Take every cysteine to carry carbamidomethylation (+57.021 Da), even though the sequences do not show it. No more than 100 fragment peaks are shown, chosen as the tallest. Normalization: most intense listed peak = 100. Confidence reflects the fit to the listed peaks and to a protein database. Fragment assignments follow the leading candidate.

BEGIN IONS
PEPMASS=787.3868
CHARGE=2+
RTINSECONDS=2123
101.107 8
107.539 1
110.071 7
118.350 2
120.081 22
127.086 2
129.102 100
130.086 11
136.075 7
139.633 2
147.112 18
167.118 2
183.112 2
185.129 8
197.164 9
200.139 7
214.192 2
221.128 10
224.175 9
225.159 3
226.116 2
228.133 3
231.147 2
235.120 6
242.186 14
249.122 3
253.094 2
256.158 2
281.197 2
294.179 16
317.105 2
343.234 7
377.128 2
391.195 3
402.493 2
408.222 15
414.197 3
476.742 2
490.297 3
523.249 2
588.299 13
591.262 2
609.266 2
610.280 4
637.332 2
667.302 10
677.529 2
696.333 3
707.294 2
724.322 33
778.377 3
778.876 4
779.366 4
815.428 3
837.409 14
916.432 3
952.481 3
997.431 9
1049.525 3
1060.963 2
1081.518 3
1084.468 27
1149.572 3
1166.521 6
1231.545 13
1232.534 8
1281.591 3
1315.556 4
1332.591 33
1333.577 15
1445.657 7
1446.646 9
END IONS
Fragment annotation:
y1 147.112
y2 294.179
y3 408.222
y4 523.249
y5 610.280
y6 667.302
y7 724.322
y8 837.409
y9 997.431
y10 1084.468
y11 1231.545
y12 1332.591
y13 1445.657
b2 242.186
b3 343.234
b4 490.297
y1-H2O 129.102
y1-NH3 130.086
y3-NH3 391.195
y7-NH3 707.294
y12-NH3 1315.556
b2-H2O 224.175
b2-NH3 225.159
a1 101.107
a2 214.192
prec-H2O++ 778.377
prec-NH3++ 778.876
internal-TF-CO 221.128
internal-TF 249.122
imm. F 120.081
Candidate: KLTFSCLGGSDNFK
Est. probability: 99%
Modified residues: only the fixed ones
Elemental formula: C69H108N18O22S
Explained intensity: 71%
Protein match: Prostaglandin E synthase 3 (PTGES3, Q15185)
Position in protein: 35-48
Taxon: Homo sapiens
Neutral mass: 1572.759 Da
Residues the ladder does not order: none
Looks chimeric with: NLDAVHDITVAYPHNIPQSEK (3+, m/z 787.73): b2 228.133, b4 414.197, y5 588.299, y7 815.428, y8 952.481

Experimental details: The sample under study is from Homo sapiens. Sample conditions: run type: fraction series; strain: MHCC97H; material: cells; health: hepatocellular carcinoma; method: Q Exactive, data-dependent LC-MS/MS. Fragmentation type: HCD.